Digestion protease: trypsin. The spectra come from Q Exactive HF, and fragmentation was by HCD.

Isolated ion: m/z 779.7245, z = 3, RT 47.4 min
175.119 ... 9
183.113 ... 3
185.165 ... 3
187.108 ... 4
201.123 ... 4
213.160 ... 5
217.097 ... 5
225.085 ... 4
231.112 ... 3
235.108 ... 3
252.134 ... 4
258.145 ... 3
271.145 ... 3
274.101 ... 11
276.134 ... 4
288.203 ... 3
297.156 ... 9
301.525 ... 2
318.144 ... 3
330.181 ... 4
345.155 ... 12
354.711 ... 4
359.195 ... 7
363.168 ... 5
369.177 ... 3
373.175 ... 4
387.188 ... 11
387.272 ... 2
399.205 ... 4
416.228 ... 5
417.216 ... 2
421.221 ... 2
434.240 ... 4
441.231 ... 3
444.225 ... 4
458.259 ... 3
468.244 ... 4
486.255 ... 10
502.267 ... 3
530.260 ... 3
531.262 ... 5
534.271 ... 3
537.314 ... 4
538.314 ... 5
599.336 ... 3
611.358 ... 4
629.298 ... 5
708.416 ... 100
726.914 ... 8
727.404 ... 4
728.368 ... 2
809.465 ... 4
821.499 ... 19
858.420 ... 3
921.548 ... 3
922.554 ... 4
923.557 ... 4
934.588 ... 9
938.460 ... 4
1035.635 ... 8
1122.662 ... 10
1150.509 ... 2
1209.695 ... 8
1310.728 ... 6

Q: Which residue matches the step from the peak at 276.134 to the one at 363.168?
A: Measured gap 87.034 versus residue mass 87.032: a match to serine (S).

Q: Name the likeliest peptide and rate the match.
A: AGFSVSSGSSC[Carbamidomethyl]TSSTLIPSHVLR
How sure: 99%
Other possibilities: none close

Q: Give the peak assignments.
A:
175.119  y1
185.165  int(VL-CO)
187.108  int(SV)
213.160  int(VL)
217.097  int(FS-H2O)
235.108  int(FS)
276.134  b3
288.203  y2
345.155  b4-H2O
354.711  y6 2+
363.168  b4
387.272  y3
421.221  int(PSHV)
444.225  b5-H2O
611.358  y5
708.416  y6
821.499  y7
934.588  y8
938.460  y18 2+
1035.635  y9
1122.662  y10
1209.695  y11